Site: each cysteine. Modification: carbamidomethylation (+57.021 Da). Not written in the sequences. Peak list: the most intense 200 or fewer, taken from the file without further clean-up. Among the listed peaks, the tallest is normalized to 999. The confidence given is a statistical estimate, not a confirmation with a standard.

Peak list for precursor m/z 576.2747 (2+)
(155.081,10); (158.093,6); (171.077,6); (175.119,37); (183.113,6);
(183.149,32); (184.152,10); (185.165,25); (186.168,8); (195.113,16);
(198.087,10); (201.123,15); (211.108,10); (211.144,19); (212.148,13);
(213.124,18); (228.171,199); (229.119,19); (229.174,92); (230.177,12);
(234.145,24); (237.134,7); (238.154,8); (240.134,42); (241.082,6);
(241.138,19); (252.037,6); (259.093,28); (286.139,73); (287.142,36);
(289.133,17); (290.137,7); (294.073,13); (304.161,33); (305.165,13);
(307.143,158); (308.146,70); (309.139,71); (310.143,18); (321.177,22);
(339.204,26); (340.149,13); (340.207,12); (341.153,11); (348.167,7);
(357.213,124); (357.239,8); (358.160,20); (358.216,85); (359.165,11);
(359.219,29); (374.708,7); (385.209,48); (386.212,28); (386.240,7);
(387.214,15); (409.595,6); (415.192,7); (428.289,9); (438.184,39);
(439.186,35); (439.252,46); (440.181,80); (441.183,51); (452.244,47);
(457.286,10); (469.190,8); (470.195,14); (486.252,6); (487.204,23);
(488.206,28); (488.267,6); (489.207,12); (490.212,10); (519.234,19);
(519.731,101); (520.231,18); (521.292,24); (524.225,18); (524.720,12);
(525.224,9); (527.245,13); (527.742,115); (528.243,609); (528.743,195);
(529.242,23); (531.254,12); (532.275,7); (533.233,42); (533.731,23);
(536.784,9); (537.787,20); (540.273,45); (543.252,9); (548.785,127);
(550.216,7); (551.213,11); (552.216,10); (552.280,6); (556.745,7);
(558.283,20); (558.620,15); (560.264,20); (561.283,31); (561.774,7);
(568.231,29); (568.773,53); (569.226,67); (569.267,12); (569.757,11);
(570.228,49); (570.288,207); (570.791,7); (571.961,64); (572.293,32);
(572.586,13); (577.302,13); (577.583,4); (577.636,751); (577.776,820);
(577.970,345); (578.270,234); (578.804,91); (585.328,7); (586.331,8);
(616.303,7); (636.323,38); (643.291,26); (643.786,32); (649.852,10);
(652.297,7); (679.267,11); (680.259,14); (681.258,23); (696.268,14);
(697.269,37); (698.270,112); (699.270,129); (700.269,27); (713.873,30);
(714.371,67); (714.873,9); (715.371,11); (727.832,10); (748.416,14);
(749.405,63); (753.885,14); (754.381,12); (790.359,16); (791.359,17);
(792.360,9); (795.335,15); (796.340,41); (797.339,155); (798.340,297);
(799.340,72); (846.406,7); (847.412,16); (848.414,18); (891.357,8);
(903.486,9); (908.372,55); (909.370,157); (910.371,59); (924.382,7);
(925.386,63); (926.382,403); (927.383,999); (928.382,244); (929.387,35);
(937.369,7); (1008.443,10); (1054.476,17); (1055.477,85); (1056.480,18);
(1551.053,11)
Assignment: VKEVEEMCK
Posterior probability: 90%
Mods: only the fixed ones | Theoretical neutral mass: 1150.5362 Da | Taxon: Homo sapiens | Residues the ladder does not order: V1-K2, C8-K9
What each peak is: 211.144 [b2-NH3]; 228.171 [b2]; 289.133 [y2-H2O]; 290.137 [y2-H2O iso1]; 307.143 [y2]; 308.146 [y2 iso1]; 339.204 [b3-H2O]; 340.207 [b3-H2O iso1]; 357.213 [b3]; 438.184 [y3]; 439.252 [b4-NH3]; 585.328 [b5]; 696.268 [y5]; 714.371 [b6]; 715.371 [b6 iso1]; 795.335 [y6]; 924.382 [y7]

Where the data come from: Material from Homo sapiens was analysed. The sample: material: purified recombinant MRN complex with ATM and DNA; strain: Expi293F (expression host); treatment: BS3 crosslinking with 80 bp dsDNA, ATP and ATM; extract: in-gel trypsin digest. The proteins had been digested by trypsin. Data acquired on Orbitrap Exploris 480. Fragment peaks have been charge-reduced to 1+ wherever their charge could be determined.